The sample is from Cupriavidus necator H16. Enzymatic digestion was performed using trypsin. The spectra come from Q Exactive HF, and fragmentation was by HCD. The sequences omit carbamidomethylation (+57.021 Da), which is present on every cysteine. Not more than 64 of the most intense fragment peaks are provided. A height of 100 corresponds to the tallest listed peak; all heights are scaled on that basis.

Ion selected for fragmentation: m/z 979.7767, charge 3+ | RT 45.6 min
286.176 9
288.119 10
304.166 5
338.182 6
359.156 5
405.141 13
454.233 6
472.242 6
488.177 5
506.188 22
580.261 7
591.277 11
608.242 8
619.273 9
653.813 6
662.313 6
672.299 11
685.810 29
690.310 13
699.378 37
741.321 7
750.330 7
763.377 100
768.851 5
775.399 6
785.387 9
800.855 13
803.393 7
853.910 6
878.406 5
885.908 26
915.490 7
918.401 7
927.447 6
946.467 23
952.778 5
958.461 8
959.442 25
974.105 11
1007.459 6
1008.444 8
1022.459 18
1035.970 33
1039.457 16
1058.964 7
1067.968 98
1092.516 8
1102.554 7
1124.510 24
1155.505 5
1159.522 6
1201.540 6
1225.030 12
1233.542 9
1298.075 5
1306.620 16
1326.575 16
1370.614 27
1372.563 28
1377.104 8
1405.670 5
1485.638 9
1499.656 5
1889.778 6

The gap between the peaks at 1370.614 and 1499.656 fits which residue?
The residue matching the gap of 129.042 is glutamate (E), residue mass 129.043.

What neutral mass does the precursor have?
That works out to 2936.308 Da: (m/z − 1.00728) × 3.

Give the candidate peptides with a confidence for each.
1. LATGEW(diox)IGCFGLTEPNHGSDPGSM(ox)VTR (prob. 85%)

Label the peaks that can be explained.
763.377 y7 | 878.406 y8 +D | 1022.459 y10 +GS | 1159.522 y11 +H | 580.261 y11++ | 1370.614 y13 +PN | 685.810 y13++ | 1499.656 y14 +E | 750.330 y14++ | 800.855 y15++ +T | 885.908 y17++ +GL | 959.442 y18++ +F | 1039.457 y19++ +C | 1067.968 y20++ +G | 1124.510 y21++ +I | 1233.542 y22++ +W(diox) | 1298.075 y23++ +E | 1326.575 y24++ +G | 1377.104 y25++ +T | 918.401 y25+++ | 286.176 b3 +LAT | 472.242 b5 +GE | 690.310 b6 +W(diox) | 803.393 b7 +I | 699.378 y7-CH4SO | 958.461 y10-CH4SO | 1306.620 y13-CH4SO | 653.813 y13-CH4SO++ | 741.321 y14-H2O++ | 768.851 y15-CH4SO++ | 853.910 y17-CH4SO++ | 927.447 y18-CH4SO++ | 1007.459 y19-CH4SO++ | 1035.970 y20-CH4SO++ | 1058.964 y20-H2O++ | 1092.516 y21-CH4SO++ | 1201.540 y22-CH4SO++ | 1225.030 y22-NH3++ | 454.233 b5-H2O | 672.299 b6-H2O | 785.387 b7-H2O | 662.313 a6 | 775.399 a7 | 974.105 parent-NH3+++ | 288.119 internal TGE | 359.156 internal ATGE | 405.141 internal GEW(diox) | 506.188 internal TGEW(diox) | 608.242 internal PNHGSD